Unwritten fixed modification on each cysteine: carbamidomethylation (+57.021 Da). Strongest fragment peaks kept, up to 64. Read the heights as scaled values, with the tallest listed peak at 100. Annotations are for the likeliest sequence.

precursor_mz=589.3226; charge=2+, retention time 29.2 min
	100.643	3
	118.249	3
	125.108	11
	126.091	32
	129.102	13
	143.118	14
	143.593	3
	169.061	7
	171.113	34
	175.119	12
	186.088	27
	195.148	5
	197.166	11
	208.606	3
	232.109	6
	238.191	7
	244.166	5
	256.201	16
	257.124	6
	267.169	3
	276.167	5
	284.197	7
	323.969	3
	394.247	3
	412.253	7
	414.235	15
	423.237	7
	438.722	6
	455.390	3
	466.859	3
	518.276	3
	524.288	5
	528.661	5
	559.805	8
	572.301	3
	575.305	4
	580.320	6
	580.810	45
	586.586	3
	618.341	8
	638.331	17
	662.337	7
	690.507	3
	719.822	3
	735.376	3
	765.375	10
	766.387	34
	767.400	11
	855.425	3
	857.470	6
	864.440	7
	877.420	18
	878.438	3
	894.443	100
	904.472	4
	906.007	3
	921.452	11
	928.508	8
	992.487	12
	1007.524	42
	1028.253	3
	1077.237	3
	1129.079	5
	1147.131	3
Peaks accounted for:
143.12	a1
171.11	b1
175.12	y1
256.20	a2
257.12	int(QQ)
267.17	b2-NH3
276.17	y2
284.20	b2
394.25	b3-H2O
412.25	b3
423.24	y3
438.72	y7-H2O^2
524.29	y4
580.32	precursor-H2O^2
580.81	precursor-NH3^2
638.33	y5
766.39	y6
877.42	y7-NH3
894.44	y7
1007.52	y8
Proposed sequence: [+42.0106]-KIQQNTFTR (99%)
Modified residues: acetylation on the N-terminus | Elemental formula: C51H84N16O16 | Precursor error: +4.7 ppm | Backbone bonds with an ion: 8 of 8 | Measured neutral mass: 1176.631 Da

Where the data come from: The sample was taken from Homo sapiens. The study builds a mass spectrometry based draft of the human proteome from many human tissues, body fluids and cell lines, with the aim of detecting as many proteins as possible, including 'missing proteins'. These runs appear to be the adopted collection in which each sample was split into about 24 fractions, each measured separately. For digestion, trypsin was used. Fragmentation mode: HCD.